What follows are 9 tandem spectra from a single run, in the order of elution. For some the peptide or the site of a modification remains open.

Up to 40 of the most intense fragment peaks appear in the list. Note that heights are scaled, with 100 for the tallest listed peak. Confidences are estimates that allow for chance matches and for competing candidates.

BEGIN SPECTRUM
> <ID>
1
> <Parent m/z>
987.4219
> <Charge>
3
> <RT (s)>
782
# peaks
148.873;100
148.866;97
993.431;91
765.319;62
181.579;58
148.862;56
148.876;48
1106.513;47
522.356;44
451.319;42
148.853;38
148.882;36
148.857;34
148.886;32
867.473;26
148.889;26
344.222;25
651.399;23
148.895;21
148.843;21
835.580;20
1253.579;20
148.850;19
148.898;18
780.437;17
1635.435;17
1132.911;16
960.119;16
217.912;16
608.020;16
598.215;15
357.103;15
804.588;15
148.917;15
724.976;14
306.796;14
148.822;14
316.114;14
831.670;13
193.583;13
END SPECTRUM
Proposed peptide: no confident match

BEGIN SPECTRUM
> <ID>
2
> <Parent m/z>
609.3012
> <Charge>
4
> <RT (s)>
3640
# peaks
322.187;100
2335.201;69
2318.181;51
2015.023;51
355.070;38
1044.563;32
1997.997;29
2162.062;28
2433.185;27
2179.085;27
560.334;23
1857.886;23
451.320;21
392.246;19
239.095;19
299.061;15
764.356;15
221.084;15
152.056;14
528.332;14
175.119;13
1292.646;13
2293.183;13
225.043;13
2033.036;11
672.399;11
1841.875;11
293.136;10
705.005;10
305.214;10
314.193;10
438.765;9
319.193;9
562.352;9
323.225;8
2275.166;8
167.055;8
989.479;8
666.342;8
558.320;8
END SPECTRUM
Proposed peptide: unassigned

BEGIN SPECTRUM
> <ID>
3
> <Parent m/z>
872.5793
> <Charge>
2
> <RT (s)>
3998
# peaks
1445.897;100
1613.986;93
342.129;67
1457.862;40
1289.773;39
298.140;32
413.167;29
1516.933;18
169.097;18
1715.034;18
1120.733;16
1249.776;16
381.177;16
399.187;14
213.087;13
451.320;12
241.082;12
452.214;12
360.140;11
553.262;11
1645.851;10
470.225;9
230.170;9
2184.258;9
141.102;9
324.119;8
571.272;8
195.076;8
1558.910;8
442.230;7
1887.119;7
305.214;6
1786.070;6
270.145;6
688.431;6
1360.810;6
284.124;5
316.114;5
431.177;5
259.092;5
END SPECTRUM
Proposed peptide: [Acetyl]-SK[TMTpro]VVTK[TMTpro]K[TMTpro] [very low]
Peaks accounted for:
- 451.320: y1
- 305.214: whole tag

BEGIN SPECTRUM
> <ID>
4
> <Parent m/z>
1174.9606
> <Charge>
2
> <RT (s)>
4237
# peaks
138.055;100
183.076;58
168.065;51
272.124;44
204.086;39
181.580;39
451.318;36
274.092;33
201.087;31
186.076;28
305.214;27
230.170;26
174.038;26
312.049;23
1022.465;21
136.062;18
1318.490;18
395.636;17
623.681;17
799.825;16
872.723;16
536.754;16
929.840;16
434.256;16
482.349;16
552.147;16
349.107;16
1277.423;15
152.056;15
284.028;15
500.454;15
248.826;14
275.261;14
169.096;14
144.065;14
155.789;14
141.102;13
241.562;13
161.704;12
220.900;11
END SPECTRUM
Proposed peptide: no confident match

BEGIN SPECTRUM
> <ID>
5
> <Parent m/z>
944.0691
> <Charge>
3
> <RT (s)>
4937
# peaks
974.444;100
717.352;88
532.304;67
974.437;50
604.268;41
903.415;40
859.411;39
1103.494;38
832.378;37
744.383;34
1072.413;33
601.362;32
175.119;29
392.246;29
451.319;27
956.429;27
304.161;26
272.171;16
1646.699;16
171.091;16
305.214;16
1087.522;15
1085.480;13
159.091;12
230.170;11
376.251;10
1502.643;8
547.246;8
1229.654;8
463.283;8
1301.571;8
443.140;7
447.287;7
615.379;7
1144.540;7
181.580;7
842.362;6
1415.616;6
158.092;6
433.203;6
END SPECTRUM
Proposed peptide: no peptide assigned

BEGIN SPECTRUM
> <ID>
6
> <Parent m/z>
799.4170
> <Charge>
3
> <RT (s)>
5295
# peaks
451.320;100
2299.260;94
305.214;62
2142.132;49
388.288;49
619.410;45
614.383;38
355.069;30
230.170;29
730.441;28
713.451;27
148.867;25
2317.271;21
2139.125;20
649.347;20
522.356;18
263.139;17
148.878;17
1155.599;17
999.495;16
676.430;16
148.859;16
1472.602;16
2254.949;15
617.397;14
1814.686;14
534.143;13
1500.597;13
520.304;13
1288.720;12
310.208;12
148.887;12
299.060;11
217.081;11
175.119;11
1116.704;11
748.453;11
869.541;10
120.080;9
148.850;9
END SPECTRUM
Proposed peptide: not identified

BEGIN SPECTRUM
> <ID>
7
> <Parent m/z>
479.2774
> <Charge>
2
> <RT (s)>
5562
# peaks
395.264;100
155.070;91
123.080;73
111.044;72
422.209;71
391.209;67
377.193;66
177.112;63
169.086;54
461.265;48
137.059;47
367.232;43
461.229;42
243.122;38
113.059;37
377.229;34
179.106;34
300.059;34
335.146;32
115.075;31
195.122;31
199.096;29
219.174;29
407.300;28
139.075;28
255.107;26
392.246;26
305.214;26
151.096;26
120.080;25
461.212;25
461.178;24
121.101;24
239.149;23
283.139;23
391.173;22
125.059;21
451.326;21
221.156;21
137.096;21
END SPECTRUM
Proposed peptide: not identified

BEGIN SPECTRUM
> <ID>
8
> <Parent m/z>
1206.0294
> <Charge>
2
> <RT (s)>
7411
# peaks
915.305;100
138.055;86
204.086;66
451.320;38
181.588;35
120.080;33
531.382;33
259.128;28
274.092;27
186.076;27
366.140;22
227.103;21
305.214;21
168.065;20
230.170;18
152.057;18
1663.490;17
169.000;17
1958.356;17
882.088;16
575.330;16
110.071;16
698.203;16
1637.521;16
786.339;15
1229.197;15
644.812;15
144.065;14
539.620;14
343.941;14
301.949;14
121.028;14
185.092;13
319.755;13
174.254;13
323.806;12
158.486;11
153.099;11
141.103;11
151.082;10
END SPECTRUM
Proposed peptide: [Acetyl]-AARMEITLS[Phospho]THTEDS[Phospho]DK[TMTpro] [very low]; or [Acetyl]-AARMEIT[Phospho]LSTHTEDS[Phospho]DK[TMTpro] [very low]; or [Acetyl]-AARMEITLST[Phospho]HTEDS[Phospho]DK[TMTpro] [very low]; or [Acetyl]-AARMEITLSTHT[Phospho]EDS[Phospho]DK[TMTpro] [very low]
Peaks accounted for under the best match:
- 451.320: y1
- 185.092: b2
- 110.071: H immonium
- 305.214: whole tag

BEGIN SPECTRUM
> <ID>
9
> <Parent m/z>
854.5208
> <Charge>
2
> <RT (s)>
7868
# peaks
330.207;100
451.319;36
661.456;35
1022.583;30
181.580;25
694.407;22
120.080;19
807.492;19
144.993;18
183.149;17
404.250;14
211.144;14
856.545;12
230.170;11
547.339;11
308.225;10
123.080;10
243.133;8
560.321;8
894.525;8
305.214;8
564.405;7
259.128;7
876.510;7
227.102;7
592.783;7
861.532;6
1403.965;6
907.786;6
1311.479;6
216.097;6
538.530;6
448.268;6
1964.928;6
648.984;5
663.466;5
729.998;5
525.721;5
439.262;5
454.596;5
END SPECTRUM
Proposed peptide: none found
Part of the spectrum fits: [TMTpro]-EIFLSQPILLELEAPLK[TMTpro] (3+), giving y1 451.319, b2 547.339, y2 564.405, y3 661.456, b3 694.407, b4 807.492, y5 861.532, b5 894.525, b6 1022.583

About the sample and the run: The sample derives from Mus musculus. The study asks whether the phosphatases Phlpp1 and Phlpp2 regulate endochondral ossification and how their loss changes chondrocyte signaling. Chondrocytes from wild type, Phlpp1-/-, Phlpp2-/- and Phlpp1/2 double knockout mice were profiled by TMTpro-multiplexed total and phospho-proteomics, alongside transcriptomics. Sample conditions: material: chondrocytes; extract: phosphopeptide enriched (Fe-NTA); fraction: 12. The digesting enzyme was trypsin. Which instrument? Orbitrap Fusion Lumos.